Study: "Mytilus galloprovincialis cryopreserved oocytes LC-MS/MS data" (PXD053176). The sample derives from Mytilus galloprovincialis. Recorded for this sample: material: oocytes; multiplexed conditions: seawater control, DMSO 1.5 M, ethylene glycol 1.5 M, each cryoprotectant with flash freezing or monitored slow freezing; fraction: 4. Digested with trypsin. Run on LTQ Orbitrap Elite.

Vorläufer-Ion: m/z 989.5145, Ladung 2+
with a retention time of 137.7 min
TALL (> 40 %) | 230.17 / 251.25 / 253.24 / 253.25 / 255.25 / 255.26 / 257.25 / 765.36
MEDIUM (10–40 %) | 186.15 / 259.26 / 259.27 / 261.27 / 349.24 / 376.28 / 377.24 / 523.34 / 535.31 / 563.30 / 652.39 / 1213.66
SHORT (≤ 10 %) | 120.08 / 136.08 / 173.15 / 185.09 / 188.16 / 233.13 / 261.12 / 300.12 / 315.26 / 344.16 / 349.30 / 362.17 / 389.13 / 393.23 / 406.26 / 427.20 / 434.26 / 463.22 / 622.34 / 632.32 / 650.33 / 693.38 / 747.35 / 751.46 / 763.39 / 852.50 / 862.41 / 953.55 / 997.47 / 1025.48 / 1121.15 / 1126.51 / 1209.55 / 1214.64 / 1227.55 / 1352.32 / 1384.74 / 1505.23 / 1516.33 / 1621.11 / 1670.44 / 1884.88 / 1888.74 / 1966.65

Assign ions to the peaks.
* 120.08 = imm F
* 136.08 = imm Y
* 230.17 = cleaved tag
* 300.12 = SDP internal
* 344.16 = PYT-18 internal
* 349.24 = a_1
* 362.17 = PYT internal
* 376.28 = y_1
* 377.24 = b_1
* 389.13 = GESD internal
* 406.26 = a_2
* 434.26 = b_2
* 463.22 = PYTT internal
* 523.34 = y_2
* 535.31 = a_3
* 563.30 = b_3
* 622.34 = a_4
* 632.32 = b_4-18
* 650.33 = b_4
* 652.39 = y_3
* 747.35 = b_5-18
* 751.46 = y_4
* 765.36 = b_5
* 852.50 = y_5
* 862.41 = b_6
* 953.55 = y_6
* 1025.48 = b_7
* 1213.66 = y_8

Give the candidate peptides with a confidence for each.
{"[TMT6plex]-FGESDPYTTVEFK[TMT6plex]": "near certain"}

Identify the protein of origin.
C2 domain-containing protein (MGAL_10B020793, A0A8B6DMF0), residues 20 to 32.